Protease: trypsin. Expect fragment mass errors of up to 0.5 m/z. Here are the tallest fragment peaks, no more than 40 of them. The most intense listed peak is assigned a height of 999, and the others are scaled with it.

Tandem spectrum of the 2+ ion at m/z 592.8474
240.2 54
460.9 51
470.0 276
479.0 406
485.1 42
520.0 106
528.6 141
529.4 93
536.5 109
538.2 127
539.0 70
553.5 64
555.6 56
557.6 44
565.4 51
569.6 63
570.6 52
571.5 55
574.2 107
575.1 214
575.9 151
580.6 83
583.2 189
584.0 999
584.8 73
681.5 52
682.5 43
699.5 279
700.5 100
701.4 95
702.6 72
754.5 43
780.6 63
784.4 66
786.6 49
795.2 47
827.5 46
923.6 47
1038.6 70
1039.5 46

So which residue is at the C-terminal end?
Lysine, i.e. K.

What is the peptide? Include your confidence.
IDEKPVKIDK
ID confidence: 99%
Other possibilities: nothing close

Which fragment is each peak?
470.0 -> y8-H2O^2, 479.0 -> y8^2, 520.0 -> b9^2, 536.5 -> y9^2, 565.4 -> b5-H2O, 583.2 -> b5, 584.0 -> prec-H2O^2, 681.5 -> y6-H2O, 699.5 -> y6, 700.5 -> y6 13C, 827.5 -> y7, 923.6 -> b8, 1038.6 -> b9, 1039.5 -> b9 13C

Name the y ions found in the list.
y6, y7, y8 and y9.